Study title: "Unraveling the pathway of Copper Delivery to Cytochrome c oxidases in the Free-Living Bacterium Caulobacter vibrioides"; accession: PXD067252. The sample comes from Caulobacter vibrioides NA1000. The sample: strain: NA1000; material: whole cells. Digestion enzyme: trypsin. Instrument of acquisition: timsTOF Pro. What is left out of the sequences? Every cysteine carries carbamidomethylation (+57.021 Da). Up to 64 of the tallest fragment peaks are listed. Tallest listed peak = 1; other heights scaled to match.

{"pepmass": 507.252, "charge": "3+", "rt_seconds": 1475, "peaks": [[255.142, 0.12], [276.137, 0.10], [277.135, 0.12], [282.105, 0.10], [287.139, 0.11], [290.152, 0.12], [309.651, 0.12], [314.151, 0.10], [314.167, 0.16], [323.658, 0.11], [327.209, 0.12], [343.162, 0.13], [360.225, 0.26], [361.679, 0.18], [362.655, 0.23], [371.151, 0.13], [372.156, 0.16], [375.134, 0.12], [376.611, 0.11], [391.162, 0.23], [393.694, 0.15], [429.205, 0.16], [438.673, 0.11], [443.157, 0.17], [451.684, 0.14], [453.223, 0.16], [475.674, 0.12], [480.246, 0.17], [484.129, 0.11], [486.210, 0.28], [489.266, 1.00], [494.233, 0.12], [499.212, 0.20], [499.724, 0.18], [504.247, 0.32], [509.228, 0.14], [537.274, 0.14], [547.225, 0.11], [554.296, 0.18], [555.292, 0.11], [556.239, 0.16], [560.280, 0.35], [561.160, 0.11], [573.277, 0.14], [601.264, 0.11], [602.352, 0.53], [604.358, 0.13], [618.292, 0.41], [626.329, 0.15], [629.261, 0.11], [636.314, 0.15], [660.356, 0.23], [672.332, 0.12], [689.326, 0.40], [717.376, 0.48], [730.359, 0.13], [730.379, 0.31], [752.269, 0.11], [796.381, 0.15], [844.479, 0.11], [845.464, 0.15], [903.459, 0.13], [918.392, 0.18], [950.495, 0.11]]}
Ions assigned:
360.225	y4
489.266	y5 +E
602.352	y6 +L
717.376	y7 +D
276.137	b2 +M(+15.99)K
391.162	b3 +D
504.247	b4 +L
618.292	b5 +N
309.651	b5²⁺
689.326	b6 +A
918.392	b8 +ND
601.264	b5-NH3
314.167	int(LEA)
343.162	int(DLN)
Best match: M(+15.99)KDLNANDLEAAAK 50% or M(+15.99)KDLNANDIEAAAK 50%
Mass alone cannot separate the I and L versions.
Measured neutral mass: 1518.734 Da